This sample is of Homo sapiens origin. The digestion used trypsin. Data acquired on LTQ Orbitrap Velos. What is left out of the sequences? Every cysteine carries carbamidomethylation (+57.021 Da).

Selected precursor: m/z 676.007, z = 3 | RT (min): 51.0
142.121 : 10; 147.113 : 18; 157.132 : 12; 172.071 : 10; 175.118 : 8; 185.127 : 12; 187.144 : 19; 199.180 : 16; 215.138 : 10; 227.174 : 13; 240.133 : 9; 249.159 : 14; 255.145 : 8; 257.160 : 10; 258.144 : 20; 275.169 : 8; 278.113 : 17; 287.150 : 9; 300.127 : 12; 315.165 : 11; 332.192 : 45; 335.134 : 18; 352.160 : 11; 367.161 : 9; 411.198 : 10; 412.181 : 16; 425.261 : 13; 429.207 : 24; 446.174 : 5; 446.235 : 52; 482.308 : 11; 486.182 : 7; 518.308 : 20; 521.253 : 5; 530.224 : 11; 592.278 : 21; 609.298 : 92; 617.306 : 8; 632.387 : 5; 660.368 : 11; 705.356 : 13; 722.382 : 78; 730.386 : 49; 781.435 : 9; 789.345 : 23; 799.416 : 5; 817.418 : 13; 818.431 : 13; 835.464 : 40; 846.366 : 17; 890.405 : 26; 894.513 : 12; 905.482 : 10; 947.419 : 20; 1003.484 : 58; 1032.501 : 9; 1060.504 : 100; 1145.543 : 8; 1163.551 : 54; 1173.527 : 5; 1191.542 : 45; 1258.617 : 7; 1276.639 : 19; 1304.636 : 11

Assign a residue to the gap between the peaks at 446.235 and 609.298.
They sit 163.063 apart, and that matches tyrosine (Y) (residue mass 163.063).

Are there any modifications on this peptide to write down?
None to report.

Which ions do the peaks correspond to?
147.11  y1
275.17  y2
332.19  y3
446.24  y4
609.30  y5
722.38  y6
835.46  y7
215.14  b2
518.31  b4
730.39  b6
817.42  b7
1003.48  b9
1060.50  b10
1191.54  b11
1304.64  b12
257.16  y2-H2O
258.14  y2-NH3
315.17  y3-NH3
429.21  y4-NH3
705.36  y6-NH3
818.43  y7-NH3
799.42  b7-H2O
1173.53  b11-H2O
187.14  a2
1163.55  a11
1276.64  a12
172.07  int(NG)
199.18  int(LL-CO)
227.17  int(LL)
278.11  int(YN)
300.13  int(NGQ)
335.13  int(YNG)
486.18  int(PDSAD)

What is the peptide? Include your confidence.
1) ITFRPDSADGMLLYNGQK (prob. 99%)

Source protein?
Basement membrane-specific heparan sulfate proteoglycan core protein (HSPG2, P98160), residues 3690 to 3707.

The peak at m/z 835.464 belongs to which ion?
mz=835.464; ion=y7; description=the last 7 residues (LLYNGQK), charge 1+

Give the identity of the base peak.
Peak at m/z 1060.504, assigned b10: the first 10 residues (ITFRPDSADG), charge 1+.

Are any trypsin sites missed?
None were missed.